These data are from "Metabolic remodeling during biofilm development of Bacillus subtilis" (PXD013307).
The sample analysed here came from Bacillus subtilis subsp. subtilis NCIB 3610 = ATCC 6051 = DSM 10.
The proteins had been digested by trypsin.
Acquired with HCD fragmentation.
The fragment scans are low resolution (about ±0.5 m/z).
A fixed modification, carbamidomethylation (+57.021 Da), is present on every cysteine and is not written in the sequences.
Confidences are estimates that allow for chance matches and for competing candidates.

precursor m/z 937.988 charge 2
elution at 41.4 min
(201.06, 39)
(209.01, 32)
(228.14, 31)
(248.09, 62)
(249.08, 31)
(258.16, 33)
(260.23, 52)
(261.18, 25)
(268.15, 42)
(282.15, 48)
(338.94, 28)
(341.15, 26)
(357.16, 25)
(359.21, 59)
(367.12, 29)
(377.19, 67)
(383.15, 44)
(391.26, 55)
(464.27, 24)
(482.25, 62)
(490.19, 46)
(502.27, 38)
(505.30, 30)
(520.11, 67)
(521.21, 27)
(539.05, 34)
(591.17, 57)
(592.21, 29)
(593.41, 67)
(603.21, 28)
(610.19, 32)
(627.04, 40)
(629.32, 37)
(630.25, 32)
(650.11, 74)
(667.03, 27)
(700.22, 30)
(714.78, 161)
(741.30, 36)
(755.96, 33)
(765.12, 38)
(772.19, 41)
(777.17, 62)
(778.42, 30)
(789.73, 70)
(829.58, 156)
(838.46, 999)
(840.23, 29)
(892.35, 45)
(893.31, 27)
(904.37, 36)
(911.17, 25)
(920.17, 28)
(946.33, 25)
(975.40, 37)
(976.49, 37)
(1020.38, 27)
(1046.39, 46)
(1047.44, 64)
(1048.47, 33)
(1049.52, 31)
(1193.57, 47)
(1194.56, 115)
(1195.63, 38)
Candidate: VTPPSTVFAAYNHLETK
Match confidence: 0.99
Molecular formula: C86H131N21O26 | Calculated monoisotopic mass: 1873.9574 Da | Matched intensity: 17% | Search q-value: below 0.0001 | Source protein: Cephalosporin-C deacetylase (cah, P94388) | Protein positions: 271-287 | Observed mass: 1873.961 Da | Residues whose order the peaks leave open: V1-T2, P3-S5, T6-V7, F8-A9, N12-H13, L14-E15, T16-K17
Matched peaks:
248.09 → y2
490.19 → y4
741.30 → y6
904.37 → y7
975.40 → y8
1193.57 → y10
201.06 → b2
482.25 → b5
359.21 → y3-18
464.27 → b5-18
367.12 → a4
829.58 → b8 or y15-17^2